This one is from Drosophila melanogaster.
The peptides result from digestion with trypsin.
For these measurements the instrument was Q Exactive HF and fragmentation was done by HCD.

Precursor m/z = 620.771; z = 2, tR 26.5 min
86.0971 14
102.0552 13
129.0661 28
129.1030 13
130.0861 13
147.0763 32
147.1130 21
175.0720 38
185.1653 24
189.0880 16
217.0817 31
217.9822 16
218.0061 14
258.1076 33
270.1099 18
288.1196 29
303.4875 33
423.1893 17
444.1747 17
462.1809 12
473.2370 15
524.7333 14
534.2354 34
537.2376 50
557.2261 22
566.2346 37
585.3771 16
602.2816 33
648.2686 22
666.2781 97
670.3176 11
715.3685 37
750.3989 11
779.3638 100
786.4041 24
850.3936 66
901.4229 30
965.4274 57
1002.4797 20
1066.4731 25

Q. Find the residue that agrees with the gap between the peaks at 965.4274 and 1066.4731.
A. A residue mass of 101.0477, that of threonine (T), matches the observed gap of 101.0457.

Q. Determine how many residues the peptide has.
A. Residue count: 11.

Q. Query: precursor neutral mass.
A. Take the m/z, subtract 1.00728, multiply what remains by 2, and you get 1239.527 Da.

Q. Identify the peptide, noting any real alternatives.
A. SSTDALENM[+15.9949]EK
Chance of being right: 0.99

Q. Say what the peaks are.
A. {"86.10": "immonium L/I", "102.06": "immonium E", "129.10": "y_1-H2O", "130.09": "y_1-NH3", "147.08": "a_2", "147.11": "y_1", "175.07": "b_2", "189.09": "int(ST)", "217.08": "int(TD)", "258.11": "b_3-H2O", "270.11": "int(TDA-H2O)", "288.12": "int(TDA)", "423.19": "y_3", "444.17": "b_5-H2O", "462.18": "b_5", "473.24": "y_4-CH4SO", "524.73": "y_9-H2O 2+", "537.24": "y_4", "602.28": "y_5-CH4SO", "648.27": "y_5-H2O", "666.28": "y_5", "715.37": "y_6-CH4SO", "779.36": "y_6", "786.40": "y_7-CH4SO", "850.39": "y_7", "901.42": "y_8-CH4SO", "965.43": "y_8", "1002.48": "y_9-CH4SO", "1066.47": "y_9"}

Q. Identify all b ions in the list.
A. b2 and b5.

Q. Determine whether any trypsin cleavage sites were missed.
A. None.

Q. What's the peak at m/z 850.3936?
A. The peak at m/z 850.3936 is y_7: the last 7 residues (ALENMEK), charge 1+.

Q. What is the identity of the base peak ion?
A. The ion y_6 gives the peak at m/z 779.3638; it corresponds to the last 6 residues (LENMEK), charge 1+.